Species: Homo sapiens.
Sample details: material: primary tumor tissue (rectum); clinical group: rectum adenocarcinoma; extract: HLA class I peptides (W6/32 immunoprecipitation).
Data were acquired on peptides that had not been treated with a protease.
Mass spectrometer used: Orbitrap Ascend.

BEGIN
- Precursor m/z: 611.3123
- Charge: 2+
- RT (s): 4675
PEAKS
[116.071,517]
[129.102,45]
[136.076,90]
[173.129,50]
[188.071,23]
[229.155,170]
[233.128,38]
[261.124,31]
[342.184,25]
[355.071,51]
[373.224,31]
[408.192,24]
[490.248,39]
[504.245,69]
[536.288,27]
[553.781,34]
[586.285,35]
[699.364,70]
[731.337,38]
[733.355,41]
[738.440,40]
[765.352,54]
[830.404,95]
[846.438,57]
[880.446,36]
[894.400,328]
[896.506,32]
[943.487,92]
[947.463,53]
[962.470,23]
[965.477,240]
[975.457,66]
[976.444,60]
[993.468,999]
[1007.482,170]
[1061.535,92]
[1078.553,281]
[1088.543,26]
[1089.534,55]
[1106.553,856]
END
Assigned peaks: 116.07 y1 +P | 229.16 y2 +L | 261.12 b2 +YP | 408.19 b3 +F | 536.29 b4 +K | 765.35 b6 +ND | 894.40 b7 +E | 993.47 b8 +V | 1106.55 b9 +L | 553.78 b9²⁺ | 943.49 y8-H2O | 975.46 b8-H2O | 976.44 b8-NH3 | 1088.54 b9-H2O | 1089.53 b9-NH3 | 233.13 a2 | 965.48 a8 | 1078.55 a9 | 373.22 int PFK | 731.34 int PFKNDE | 136.08 imm. Y
Best match: YPFKNDEVLP (secure)
Mods: none
Monoisotopic mass: 1220.6077 Da
Cleavages seen: 7 of 9
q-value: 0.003
Source protein: Smad nuclear-interacting protein 1 (SNIP1, Q8TAD8)
Precursor neutral mass: 1220.610 Da
Order taken from the database: Y1-P2, N5-D6